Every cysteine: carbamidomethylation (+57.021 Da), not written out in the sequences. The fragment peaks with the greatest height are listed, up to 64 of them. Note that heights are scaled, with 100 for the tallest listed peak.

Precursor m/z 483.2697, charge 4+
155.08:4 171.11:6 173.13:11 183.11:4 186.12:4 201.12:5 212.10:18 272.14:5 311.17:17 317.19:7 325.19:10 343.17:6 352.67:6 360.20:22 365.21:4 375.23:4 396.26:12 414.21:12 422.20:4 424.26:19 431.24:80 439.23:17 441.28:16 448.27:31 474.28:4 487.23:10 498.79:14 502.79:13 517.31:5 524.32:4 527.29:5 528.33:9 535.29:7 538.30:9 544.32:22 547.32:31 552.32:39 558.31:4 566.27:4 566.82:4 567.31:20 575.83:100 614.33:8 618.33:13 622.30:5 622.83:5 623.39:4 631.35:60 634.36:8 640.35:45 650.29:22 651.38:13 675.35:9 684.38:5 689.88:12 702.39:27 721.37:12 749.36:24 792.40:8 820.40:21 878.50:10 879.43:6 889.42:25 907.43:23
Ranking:
- LPNVQVEGPTPNRPRKQ (very high, 99%)
Modifications: none
Precursor mass error: -2.5 ppm
Bonds covered: 9 of 16
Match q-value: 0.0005
Observed mass: 1929.050 Da
Peak identities: int(GP) (155.08), int(PN) (212.10), int(PNV) (311.17), b3 (325.19), y9(3+) (365.21), a4 (396.26), b4 (424.26), int(PNVQ) (439.23), y7(2+) (448.27), y8(2+) (498.79), a5 (524.32), y4 (528.33), b5-NH3 (535.29), y9(2+) (547.32), b5 (552.32), y10-H2O(2+) (566.82), y10-NH3(2+) (567.31), y10(2+) (575.83), a6 (623.39), b6-NH3 (634.36), y11(2+) (640.35), b6 (651.38), y12(2+) (689.88), y7-NH3 (878.50)

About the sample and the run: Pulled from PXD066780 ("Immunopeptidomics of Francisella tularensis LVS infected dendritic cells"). The study identifies MHC class II peptides from Francisella tularensis presented by mouse bone marrow-derived dendritic cells infected with the LVS strain or its dsbA deletion mutant, with lipopolysaccharide-stimulated uninfected cells as controls. It also compares the proteomes of in vitro cultured LVS and LVS dsbA mutant bacteria by label-free quantitation. The peptides were not produced by a protease digestion step. MS instrument: Q Exactive.